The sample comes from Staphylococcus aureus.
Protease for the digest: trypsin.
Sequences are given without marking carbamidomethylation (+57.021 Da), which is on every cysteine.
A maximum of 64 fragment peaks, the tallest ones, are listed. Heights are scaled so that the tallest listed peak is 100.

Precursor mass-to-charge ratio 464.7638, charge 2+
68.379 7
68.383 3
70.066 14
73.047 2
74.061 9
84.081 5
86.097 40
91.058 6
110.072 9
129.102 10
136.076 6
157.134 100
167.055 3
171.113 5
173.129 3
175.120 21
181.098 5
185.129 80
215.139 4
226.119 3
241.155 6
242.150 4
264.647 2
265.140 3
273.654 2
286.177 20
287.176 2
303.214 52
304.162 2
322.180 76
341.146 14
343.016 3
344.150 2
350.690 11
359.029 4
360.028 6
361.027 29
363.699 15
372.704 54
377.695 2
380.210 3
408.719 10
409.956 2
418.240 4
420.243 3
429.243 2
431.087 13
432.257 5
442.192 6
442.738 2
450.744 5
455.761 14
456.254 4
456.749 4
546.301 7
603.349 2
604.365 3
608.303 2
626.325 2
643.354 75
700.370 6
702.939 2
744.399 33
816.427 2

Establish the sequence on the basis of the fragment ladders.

Converting the precursor at m/z 464.7638 (2+) to neutral mass gives 927.513 Da.

From the C-terminus, the y series, with water plus one proton (19.018) as its origin:
y1 175.120: +156.102 = R
y2 303.214: +128.094 = K
y3 418.240: +115.026 = D
y4 546.301: +128.061 = Q
y5 643.354: +97.053 = P
y6 744.399: +101.045 = T
Remaining mass between the last y ion and MH+: 184.12 = tentatively A + L/I, order unknown

Series: b; read from: N-terminus; start: a proton (1.007):
b2 185.129: +184.122 = tentatively A + L/I, order unknown
b3 286.177: +101.048 = T

The steps fix [gap 184.122]TPQDKR, where a mass stands for residues that they leave open.

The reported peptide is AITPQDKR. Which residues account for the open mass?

184.122: AI, 184.121 by calculation
Peptide mass: 927.514 Da (calculated).

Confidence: almost certain
Ions assigned:
- 70.066: imm. P
- 74.061: imm. T
- 84.081: imm. K-17
- 86.097: imm. L/I
- 157.134: a2
- 175.120: y1
- 185.129: b2
- 215.139: internal-IT
- 226.119: internal-PQ
- 264.647: y4-18^2
- 265.140: y4-17^2
- 273.654: y4^2
- 286.177: b3
- 303.214: y2
- 322.180: y5^2
- 341.146: internal-PQD
- 363.699: y6-18^2
- 372.704: y6^2
- 418.240: y3
- 420.243: y7-18^2
- 429.243: y7^2
- 442.192: internal-TPQD
- 455.761: precursor-18^2
- 456.254: precursor-17^2
- 546.301: y4
- 608.303: b6-18
- 643.354: y5
- 744.399: y6